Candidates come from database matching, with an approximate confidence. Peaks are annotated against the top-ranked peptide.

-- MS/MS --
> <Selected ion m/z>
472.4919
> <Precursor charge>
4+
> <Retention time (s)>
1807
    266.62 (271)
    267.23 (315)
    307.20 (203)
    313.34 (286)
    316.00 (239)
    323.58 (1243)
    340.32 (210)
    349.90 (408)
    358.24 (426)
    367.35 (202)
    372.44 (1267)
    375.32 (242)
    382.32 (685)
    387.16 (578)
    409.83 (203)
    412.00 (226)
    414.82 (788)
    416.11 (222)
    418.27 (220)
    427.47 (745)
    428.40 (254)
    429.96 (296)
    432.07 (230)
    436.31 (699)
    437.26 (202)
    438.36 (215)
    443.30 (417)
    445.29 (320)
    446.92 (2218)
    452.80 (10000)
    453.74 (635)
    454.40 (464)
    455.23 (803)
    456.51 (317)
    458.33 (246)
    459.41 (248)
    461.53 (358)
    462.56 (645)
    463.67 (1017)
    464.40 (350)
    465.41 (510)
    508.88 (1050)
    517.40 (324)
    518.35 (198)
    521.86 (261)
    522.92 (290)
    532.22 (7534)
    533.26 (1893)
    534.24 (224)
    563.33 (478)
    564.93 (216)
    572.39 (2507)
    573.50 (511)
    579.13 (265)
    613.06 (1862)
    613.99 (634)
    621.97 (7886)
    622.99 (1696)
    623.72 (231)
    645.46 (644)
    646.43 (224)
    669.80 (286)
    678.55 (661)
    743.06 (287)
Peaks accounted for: 621.97 = b12^2, 532.22 = y5, 572.39 = b11^2, 533.26 = y5 13C, 613.06 = b12-H2O^2, 372.44 = b7^2, 323.58 = y6^2, 508.88 = y10^2
Call: SLKDDPSQSANVLGEAQK - 80%

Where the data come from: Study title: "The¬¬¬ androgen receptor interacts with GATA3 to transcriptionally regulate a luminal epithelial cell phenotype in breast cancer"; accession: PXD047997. Sample: Homo sapiens. The sample: material: breast cancer cell line chromatin; extract: chromatin immunoprecipitation (RIME). The digestion used trypsin. MS/MS on LTQ Orbitrap Velos, fragmentation by CID. MS2 resolution: low (0.5 m/z tolerance).